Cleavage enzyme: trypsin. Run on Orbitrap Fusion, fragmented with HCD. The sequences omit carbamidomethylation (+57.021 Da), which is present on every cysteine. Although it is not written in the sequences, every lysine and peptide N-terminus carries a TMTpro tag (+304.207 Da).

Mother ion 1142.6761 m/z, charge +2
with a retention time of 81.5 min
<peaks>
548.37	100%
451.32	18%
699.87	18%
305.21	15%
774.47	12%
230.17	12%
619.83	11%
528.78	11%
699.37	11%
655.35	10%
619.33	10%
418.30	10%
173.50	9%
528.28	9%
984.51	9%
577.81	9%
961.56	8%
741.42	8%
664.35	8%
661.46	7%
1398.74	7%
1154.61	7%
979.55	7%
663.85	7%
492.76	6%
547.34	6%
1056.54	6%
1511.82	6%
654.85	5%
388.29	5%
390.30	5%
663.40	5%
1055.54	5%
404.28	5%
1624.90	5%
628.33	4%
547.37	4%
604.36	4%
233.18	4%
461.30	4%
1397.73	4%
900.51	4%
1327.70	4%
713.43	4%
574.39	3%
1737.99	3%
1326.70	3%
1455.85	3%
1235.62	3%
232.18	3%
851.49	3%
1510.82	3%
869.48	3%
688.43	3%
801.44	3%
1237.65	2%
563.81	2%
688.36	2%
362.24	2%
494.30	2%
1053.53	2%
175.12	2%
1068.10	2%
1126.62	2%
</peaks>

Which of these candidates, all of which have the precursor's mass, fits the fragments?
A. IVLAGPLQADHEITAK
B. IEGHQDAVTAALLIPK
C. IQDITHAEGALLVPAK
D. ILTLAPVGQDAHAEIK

IEGHQDAVTAALLIPK, candidate B. The number of matched b and y ions is 2 for A, 18 for B, 3 for C and 2 for D.

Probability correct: 0.99
Peak assignments: 305.21: intact tag, 390.30: a1, 418.30: b1, 451.32: y1, 547.34: b2, 548.37: y2, 577.81: b8^2, 604.36: b3, 619.33: b9-H2O^2, 619.83: b9-H2O^2+i, 628.33: b9^2, 654.85: b10-H2O^2, 661.46: y3, 663.85: b10^2, 664.35: b10^2+i, 699.37: b11^2, 699.87: b11^2+i, 713.43: a4, 741.42: b4, 869.48: b5, 984.51: b6, 1055.54: b7, 1056.54: b7+i, 1126.62: a8, 1154.61: b8, 1237.65: b9-H2O, 1326.70: b10, 1327.70: b10+i, 1397.73: b11, 1510.82: b12